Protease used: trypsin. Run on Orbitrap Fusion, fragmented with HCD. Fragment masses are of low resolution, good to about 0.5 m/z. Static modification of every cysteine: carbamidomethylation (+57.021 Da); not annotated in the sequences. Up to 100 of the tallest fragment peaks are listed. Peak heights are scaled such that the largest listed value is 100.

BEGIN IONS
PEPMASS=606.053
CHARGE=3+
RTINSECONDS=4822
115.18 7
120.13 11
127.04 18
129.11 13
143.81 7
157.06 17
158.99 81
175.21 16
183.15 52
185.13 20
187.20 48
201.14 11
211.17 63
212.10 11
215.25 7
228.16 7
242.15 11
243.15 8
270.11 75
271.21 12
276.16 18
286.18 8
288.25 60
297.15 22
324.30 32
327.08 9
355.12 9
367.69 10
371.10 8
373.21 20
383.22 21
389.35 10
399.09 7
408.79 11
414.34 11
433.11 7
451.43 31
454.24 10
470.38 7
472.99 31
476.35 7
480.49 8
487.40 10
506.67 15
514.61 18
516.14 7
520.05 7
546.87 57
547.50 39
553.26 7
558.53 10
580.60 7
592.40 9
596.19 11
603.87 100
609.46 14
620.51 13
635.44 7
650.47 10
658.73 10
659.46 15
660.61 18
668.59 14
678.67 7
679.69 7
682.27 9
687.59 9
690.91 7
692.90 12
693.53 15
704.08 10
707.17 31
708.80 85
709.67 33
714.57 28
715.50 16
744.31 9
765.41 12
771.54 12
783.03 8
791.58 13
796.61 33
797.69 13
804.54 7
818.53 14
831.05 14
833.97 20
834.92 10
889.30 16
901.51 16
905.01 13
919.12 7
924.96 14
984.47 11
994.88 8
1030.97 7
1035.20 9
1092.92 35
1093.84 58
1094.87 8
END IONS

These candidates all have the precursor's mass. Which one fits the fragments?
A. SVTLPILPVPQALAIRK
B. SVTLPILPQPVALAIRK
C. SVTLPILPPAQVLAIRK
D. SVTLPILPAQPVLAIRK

D, that is, SVTLPILPAQPVLAIRK. The matched b and y ions number 9 for A, 9 for B, 10 for C and 12 for D.

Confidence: firm, 99%
Fragment matches:
187.20: b2
288.25: b3
383.22: b4-H2O
399.09: y7^2+
472.99: y13^3+
487.40: y4
546.87: y10^2+
603.87: y11^2+
708.80: y13^2+
765.41: y14^2+
796.61: y7
797.69: y7 isotope
1092.92: y10